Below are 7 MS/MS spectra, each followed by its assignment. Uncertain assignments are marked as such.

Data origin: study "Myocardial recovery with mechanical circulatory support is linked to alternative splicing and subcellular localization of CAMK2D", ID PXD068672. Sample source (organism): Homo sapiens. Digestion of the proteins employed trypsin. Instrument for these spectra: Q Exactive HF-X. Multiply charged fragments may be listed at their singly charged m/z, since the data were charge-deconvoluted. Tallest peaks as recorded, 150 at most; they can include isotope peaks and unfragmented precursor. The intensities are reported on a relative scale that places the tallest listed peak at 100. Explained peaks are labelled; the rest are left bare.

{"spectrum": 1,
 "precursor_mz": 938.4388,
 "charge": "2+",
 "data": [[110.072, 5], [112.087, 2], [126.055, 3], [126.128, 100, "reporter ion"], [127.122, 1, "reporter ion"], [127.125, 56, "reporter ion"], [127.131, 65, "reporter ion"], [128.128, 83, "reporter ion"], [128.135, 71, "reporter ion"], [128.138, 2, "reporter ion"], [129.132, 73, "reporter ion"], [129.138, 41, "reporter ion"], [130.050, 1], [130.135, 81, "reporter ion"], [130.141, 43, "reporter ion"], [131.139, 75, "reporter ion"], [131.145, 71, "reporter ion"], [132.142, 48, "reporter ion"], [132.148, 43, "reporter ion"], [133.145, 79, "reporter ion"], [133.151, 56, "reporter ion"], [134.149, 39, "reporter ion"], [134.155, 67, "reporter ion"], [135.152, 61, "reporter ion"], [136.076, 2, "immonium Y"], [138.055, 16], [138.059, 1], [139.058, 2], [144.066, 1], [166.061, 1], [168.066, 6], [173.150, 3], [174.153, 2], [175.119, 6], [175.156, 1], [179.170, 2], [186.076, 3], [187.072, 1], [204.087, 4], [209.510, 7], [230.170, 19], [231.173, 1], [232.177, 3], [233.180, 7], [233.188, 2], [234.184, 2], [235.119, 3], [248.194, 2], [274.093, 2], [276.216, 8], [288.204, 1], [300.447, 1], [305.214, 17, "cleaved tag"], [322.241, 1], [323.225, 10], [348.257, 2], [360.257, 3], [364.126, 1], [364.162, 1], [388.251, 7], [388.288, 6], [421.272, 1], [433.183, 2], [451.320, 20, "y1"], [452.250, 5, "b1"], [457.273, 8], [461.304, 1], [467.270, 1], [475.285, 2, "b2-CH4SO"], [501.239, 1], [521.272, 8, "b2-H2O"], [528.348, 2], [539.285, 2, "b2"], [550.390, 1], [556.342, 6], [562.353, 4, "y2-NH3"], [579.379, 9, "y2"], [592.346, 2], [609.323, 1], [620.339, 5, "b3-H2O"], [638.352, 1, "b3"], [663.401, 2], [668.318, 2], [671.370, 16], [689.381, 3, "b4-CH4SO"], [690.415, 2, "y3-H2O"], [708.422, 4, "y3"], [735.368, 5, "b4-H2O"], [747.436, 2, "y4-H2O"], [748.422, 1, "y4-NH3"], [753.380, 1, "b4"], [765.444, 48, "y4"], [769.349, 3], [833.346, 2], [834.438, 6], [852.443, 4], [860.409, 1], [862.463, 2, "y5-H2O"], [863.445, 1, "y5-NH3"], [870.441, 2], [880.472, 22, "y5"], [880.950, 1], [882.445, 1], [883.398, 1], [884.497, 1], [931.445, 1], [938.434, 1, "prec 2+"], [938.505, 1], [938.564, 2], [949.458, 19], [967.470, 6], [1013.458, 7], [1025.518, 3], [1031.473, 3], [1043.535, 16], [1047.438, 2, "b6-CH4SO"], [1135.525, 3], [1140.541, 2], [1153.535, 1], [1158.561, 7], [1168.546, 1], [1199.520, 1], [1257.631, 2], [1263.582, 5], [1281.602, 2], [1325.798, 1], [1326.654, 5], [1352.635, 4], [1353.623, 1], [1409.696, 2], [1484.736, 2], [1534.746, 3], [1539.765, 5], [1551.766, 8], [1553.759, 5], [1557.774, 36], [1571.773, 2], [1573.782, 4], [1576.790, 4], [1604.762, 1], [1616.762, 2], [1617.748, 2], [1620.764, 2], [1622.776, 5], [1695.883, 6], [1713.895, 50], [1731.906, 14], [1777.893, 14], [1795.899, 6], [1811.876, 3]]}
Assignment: [TMTpro]-M[Oxidation]SVDY[Phospho]N[Deamidated]GEQK[TMTpro] (90%)

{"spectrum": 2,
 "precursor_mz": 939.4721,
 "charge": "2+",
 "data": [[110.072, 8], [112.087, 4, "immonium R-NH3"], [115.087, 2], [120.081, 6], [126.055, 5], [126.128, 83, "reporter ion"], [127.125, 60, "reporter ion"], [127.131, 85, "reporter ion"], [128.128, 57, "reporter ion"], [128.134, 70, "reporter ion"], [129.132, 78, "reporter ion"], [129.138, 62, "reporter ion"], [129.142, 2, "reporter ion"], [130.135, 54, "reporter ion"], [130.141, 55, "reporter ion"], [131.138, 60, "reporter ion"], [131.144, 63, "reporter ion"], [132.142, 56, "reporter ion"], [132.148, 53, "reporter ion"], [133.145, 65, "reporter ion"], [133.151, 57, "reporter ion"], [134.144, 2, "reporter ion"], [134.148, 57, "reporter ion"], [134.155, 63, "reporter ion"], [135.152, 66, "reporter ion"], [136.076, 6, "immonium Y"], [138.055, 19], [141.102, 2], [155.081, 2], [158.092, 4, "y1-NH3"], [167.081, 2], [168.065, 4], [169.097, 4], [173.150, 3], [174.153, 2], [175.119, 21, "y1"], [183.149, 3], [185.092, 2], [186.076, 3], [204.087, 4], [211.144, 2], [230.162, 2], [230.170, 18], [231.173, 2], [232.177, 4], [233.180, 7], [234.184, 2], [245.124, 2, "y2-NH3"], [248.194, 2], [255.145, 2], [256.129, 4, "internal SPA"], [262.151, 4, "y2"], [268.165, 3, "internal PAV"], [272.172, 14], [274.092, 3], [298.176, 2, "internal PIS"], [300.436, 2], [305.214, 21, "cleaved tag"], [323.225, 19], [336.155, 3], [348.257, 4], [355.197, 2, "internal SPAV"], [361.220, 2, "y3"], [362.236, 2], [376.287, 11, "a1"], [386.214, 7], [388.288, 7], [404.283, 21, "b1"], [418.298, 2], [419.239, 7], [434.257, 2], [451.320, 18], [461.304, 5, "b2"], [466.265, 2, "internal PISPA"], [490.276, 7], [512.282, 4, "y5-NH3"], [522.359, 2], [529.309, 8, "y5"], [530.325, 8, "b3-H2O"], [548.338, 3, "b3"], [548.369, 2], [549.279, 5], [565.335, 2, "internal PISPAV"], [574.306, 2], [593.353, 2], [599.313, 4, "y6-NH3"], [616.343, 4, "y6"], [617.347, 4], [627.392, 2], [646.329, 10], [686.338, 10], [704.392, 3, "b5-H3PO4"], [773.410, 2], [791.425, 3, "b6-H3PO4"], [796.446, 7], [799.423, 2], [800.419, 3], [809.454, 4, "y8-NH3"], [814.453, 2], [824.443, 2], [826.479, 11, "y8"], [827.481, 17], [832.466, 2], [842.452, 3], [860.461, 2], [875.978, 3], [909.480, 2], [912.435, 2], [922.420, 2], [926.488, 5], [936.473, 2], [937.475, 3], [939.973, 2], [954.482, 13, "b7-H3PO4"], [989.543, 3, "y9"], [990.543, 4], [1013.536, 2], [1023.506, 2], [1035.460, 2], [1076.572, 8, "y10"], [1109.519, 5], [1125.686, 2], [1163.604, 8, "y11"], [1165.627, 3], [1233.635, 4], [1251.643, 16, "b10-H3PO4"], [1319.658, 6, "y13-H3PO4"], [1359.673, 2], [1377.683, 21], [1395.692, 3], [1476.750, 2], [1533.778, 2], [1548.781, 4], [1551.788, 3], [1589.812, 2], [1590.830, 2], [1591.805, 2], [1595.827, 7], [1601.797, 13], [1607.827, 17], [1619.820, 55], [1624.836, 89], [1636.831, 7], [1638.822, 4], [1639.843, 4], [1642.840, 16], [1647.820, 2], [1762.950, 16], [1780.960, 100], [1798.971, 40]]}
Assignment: [TMTpro]-VGSS[Phospho]SSYPISPAVSR (85%); else [TMTpro]-VGS[Phospho]SSSYPISPAVSR (10%)
The doubt is over which residue is modified.
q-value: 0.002

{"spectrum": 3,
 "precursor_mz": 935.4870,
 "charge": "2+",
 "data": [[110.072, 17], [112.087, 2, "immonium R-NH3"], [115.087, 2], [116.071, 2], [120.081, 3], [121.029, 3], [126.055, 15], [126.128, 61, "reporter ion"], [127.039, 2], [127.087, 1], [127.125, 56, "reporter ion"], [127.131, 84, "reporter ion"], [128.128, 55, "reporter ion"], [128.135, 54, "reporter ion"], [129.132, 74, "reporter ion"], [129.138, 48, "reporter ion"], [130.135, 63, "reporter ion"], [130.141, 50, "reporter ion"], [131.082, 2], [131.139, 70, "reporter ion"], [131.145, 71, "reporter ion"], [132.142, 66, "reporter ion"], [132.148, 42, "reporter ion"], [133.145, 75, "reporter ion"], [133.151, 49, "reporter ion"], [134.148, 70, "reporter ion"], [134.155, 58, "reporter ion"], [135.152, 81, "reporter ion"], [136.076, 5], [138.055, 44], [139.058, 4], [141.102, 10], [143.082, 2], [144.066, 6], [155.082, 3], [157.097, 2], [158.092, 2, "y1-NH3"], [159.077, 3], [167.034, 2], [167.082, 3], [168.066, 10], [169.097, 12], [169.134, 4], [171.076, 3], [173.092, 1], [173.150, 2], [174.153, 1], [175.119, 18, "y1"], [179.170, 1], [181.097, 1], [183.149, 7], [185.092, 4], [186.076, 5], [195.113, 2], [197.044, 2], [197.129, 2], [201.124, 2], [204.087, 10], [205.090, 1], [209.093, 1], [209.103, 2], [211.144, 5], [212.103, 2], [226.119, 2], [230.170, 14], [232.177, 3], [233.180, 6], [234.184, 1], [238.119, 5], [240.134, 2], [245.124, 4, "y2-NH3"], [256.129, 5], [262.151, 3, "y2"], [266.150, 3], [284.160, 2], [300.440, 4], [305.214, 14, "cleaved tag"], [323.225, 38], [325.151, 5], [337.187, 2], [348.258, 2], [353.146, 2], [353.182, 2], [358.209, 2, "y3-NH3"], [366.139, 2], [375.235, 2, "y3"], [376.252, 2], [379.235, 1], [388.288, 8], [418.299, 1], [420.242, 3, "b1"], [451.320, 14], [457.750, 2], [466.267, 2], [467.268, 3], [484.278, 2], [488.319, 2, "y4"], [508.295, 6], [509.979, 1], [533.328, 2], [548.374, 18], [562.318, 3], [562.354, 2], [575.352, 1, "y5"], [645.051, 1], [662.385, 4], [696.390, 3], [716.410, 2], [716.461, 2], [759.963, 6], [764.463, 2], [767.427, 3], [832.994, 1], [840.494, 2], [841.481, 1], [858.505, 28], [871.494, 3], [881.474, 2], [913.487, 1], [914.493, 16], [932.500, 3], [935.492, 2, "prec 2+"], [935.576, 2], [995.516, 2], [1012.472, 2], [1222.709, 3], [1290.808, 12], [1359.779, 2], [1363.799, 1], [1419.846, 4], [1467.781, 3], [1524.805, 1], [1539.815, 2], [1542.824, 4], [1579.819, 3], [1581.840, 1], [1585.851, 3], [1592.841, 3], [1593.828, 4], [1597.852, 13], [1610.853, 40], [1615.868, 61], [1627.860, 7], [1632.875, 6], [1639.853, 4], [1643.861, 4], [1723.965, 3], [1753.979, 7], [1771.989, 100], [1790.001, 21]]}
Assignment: [TMTpro]-DS[Phospho]Q[Deamidated]M[Oxidation]K[TMTpro]SIISR (35%)

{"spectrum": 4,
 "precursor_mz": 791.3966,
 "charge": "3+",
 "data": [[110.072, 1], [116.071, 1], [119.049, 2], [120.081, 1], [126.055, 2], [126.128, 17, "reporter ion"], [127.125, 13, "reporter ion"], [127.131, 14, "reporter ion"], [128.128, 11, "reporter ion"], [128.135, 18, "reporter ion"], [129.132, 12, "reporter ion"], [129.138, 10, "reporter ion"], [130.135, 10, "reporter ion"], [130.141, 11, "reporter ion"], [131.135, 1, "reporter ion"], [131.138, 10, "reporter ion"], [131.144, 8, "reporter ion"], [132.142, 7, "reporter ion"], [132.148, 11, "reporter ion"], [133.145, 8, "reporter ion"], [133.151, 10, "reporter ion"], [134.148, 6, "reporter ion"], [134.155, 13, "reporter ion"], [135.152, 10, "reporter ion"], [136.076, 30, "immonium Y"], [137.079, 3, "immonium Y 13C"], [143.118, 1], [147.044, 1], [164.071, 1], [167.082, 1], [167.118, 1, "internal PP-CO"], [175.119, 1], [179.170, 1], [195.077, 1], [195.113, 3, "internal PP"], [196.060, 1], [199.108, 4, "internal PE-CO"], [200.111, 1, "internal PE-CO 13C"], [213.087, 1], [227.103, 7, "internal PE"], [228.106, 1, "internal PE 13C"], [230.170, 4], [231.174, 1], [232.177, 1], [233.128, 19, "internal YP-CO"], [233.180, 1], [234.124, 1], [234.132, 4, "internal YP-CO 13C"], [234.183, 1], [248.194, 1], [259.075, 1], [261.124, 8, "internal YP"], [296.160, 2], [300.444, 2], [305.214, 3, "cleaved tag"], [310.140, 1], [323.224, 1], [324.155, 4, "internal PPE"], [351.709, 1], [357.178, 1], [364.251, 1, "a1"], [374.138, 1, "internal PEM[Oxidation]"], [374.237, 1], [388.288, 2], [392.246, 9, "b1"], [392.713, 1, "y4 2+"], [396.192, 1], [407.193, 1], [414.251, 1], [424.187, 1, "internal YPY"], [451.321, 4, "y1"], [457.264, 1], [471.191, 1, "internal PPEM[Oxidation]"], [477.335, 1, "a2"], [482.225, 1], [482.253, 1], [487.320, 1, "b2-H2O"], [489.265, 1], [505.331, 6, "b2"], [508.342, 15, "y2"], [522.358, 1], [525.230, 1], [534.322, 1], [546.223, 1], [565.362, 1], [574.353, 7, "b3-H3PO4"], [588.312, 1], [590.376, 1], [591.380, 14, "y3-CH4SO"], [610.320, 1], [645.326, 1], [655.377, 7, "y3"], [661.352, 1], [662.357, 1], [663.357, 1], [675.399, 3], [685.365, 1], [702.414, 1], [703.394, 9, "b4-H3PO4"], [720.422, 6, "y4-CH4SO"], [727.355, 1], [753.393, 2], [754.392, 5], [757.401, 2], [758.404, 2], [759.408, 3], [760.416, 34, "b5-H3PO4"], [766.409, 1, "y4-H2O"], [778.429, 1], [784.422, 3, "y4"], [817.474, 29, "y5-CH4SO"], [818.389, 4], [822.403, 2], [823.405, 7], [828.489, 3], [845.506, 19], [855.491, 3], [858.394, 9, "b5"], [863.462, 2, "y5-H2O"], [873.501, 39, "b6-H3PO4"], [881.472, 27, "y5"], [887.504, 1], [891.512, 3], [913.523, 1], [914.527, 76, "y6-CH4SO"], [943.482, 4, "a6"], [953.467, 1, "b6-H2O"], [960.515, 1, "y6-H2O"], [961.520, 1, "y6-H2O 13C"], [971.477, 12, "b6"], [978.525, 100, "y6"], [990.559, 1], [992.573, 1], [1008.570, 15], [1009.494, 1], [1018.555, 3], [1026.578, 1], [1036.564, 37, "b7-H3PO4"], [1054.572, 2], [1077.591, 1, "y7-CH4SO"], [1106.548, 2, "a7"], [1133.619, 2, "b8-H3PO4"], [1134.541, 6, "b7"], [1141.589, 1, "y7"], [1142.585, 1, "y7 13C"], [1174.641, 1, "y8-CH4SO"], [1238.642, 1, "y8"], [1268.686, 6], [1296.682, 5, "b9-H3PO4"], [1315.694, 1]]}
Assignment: [TMTpro]-SLS[Phospho]EGLYPYPPEM[Oxidation]GK[TMTpro] (99%)
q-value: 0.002

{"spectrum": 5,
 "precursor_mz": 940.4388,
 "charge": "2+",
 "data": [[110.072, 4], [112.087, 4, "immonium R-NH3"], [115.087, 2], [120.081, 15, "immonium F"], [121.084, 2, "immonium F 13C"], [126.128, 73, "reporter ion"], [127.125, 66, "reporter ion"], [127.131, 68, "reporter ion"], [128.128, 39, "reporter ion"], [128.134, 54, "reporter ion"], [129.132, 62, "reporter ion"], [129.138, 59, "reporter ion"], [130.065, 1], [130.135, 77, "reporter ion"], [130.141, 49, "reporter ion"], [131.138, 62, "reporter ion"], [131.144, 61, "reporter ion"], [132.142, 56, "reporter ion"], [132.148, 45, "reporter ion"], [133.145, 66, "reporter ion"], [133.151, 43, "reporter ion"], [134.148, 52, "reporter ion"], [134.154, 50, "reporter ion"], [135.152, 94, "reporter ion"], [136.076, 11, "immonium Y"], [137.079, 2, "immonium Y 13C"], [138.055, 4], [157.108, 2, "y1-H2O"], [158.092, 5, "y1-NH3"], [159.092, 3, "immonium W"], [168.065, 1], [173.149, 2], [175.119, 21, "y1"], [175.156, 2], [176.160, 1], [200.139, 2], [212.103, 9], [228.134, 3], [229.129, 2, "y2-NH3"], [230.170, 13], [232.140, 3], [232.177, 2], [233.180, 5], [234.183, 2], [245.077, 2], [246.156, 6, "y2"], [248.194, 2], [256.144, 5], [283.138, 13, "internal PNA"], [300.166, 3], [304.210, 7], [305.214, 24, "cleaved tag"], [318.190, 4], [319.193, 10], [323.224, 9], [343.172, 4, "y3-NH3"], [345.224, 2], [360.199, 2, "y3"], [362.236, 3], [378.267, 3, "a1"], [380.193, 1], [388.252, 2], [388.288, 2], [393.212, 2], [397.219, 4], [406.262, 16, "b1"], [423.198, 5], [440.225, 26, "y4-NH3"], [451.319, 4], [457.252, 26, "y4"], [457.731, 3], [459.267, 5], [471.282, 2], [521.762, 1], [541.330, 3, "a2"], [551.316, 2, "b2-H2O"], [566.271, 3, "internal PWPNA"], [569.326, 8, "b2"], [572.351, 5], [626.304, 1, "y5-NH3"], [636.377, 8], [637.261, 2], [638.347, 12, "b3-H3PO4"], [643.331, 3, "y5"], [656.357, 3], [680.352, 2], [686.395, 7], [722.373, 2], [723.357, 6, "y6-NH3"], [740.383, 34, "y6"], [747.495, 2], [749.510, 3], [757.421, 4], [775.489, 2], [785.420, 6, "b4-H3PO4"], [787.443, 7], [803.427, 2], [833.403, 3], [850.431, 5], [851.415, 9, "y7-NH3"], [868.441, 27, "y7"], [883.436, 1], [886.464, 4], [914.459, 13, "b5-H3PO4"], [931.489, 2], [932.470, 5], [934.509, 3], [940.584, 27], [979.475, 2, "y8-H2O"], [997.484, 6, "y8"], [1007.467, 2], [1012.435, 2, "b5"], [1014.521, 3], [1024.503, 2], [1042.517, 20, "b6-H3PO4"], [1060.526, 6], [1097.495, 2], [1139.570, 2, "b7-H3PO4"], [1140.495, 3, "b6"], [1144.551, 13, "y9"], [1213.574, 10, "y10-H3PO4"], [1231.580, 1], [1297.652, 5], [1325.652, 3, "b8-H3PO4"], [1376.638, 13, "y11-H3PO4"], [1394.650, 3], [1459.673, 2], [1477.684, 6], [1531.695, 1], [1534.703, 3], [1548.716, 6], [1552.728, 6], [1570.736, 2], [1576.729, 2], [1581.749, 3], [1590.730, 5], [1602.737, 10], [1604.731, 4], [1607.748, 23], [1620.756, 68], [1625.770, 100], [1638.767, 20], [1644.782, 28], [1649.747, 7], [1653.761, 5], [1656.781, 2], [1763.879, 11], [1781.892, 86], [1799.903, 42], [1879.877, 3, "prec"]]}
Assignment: [TMTpro]-TYS[Phospho]FEQPWPNAR (99%)

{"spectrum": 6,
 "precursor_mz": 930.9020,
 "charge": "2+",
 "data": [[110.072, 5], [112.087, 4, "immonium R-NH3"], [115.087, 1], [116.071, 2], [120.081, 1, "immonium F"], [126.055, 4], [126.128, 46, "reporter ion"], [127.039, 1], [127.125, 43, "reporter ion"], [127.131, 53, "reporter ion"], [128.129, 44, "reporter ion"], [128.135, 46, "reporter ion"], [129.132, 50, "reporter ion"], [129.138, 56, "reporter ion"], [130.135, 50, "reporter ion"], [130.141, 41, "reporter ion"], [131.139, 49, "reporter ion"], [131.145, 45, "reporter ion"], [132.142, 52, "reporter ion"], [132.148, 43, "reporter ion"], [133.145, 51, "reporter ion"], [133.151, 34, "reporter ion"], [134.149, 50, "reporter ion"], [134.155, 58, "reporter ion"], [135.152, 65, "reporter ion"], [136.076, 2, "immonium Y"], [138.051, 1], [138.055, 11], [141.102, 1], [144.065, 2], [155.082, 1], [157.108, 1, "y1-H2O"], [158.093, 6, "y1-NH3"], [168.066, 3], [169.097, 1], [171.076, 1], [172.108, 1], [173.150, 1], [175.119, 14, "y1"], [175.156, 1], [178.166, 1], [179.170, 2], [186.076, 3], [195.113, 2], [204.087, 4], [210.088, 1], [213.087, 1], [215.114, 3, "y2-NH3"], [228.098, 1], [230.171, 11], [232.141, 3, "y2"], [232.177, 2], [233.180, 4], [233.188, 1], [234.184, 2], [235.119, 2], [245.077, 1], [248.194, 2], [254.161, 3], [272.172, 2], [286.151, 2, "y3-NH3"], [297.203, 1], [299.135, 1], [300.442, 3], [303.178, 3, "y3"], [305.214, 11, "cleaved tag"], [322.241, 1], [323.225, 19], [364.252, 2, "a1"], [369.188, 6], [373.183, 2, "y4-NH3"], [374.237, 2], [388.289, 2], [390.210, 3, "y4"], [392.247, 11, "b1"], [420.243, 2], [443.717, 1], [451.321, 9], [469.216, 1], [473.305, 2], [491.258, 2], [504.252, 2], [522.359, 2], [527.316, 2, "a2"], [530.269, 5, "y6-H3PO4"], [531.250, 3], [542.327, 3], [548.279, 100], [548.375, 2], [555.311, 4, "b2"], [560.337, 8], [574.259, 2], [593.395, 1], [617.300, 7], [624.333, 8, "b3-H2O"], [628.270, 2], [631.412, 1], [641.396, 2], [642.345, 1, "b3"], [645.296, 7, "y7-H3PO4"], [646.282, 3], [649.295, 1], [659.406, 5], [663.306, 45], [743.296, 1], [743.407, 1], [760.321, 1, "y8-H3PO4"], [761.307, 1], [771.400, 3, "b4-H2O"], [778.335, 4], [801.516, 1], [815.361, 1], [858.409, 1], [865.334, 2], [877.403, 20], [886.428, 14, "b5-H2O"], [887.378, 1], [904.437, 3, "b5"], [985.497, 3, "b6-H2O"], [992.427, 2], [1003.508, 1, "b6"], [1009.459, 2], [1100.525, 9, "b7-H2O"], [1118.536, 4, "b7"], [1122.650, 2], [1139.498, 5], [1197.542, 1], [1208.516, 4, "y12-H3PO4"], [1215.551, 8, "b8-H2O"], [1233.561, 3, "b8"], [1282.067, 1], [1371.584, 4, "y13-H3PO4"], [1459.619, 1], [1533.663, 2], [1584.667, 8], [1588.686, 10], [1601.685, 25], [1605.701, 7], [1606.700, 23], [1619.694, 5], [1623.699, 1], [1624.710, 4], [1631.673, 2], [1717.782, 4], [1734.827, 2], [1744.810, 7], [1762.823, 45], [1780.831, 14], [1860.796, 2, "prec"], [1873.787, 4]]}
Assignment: [TMTpro]-SYSFDVDN[Deamidated]GT[Phospho]SAGR (90%)

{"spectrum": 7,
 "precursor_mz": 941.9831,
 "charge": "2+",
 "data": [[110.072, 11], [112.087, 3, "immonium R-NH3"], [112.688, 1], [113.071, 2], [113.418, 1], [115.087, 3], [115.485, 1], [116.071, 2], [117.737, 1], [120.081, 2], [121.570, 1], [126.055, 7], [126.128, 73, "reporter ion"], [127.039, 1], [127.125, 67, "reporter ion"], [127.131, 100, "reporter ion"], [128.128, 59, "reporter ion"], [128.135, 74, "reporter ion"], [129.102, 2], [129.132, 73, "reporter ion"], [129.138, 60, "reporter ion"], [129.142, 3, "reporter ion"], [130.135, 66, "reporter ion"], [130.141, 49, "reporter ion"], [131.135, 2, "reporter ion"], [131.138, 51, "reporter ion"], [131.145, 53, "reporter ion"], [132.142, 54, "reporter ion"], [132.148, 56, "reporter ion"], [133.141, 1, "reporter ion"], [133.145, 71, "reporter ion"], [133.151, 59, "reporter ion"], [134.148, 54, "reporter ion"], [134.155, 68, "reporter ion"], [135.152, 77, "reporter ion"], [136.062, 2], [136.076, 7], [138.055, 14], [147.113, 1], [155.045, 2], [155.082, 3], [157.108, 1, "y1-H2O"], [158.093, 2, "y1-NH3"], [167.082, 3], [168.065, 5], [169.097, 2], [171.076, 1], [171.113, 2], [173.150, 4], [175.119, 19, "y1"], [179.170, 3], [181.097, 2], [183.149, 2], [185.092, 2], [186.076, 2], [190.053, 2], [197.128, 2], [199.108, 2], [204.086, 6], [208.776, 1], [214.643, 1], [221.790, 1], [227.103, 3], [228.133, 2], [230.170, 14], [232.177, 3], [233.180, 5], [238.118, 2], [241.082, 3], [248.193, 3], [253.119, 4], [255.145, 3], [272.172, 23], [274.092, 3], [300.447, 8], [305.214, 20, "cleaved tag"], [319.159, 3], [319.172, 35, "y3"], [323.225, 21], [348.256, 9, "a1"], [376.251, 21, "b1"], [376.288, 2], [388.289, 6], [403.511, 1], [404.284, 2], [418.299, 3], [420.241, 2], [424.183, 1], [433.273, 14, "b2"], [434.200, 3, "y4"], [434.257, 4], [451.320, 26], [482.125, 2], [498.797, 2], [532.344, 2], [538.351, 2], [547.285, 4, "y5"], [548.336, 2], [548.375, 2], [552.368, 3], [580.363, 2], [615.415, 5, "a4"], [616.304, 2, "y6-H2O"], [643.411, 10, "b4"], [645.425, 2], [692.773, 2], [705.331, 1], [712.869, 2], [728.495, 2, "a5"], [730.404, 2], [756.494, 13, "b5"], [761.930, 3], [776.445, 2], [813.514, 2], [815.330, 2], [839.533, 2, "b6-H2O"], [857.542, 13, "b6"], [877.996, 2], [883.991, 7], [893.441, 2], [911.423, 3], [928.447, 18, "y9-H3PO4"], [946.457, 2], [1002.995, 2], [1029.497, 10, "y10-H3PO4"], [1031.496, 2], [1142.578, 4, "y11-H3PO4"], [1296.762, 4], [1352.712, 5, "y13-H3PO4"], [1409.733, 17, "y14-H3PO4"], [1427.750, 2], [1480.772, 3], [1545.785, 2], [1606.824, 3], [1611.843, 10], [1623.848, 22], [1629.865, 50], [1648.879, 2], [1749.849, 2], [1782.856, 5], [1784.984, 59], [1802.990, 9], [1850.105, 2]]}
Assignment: [TMTpro]-AGPLLTPS[Phospho]QSLDGSR (55%); else [TMTpro]-AGPLLTPSQS[Phospho]LDGSR (35%)
The doubt is over which residue is modified.